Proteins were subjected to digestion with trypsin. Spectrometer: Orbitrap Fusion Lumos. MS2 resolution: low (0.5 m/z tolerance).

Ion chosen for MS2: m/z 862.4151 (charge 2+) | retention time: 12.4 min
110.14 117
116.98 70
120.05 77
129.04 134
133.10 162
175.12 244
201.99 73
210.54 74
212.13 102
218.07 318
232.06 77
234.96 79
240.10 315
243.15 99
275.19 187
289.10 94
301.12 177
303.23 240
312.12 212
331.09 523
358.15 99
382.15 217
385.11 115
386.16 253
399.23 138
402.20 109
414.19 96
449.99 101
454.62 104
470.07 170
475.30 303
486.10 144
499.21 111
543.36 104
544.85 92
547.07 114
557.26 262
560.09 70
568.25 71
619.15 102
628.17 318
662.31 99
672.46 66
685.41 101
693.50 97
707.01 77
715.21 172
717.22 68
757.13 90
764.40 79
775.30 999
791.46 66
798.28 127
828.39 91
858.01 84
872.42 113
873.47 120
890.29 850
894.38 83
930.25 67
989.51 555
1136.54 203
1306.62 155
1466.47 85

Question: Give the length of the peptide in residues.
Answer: 16 residues.

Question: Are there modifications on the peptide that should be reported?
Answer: Yes, specifically carbamidomethylation on C4.

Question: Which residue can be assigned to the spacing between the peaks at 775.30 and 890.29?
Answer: The interval measures 114.99 and matches aspartate (D), residue mass 115.03.

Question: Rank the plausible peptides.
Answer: ASVC(+57.02)GIFVDFASASHR
P(correct): 0.99

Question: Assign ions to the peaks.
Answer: immonium H (110.14), immonium F (120.05), y1 (175.12), b3-18 (240.10), y2 (312.12), y3-17 (382.15), y3 (399.23), b5 (475.30), y5 (557.26), y6 (628.17), b7-18 (717.22), y7 (775.30), y8-18 (872.42), y8 (890.29), y9 (989.51), y10 (1136.54), y12 (1306.62)

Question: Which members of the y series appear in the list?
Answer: y1, y2, y3, y5, y6, y7, y8, y9, y10 and y12.